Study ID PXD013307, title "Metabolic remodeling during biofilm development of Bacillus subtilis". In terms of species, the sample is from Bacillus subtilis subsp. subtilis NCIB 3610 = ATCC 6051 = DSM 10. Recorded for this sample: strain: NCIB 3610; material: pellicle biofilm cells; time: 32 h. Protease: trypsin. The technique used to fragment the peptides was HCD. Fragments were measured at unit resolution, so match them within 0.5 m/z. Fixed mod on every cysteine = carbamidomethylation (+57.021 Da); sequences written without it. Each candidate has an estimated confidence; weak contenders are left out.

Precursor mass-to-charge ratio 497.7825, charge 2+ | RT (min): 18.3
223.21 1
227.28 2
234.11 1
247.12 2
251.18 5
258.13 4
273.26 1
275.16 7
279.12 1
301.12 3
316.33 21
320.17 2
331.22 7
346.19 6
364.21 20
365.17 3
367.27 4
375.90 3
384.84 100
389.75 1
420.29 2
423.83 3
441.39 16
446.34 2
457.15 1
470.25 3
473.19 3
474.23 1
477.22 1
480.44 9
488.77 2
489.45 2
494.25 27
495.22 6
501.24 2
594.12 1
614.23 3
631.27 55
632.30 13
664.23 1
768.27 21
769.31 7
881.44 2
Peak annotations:
- y3, 331.22
- y4, 494.25
- y5, 631.27
- y5(2+), 316.33
- y6, 768.27
- y6(2+), 384.84
- y7(2+), 441.39
- b2, 227.28
- b3, 364.21
- b4, 501.24
- y5-NH3, 614.23
- b3-H2O, 346.19
- a4, 473.19
- b3 13C, 365.17
- y4 13C, 495.22
- y5 13C, 632.30
- y6 13C, 769.31
Leading candidate: LLHHYGVR, probability 99%
Calculated monoisotopic mass: 993.5508 Da
Mass error: -0.4 ppm
Explained intensity: 82%
Cleavages seen: 5 of 7
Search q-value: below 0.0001
Order not shown by the fragments: G6-R8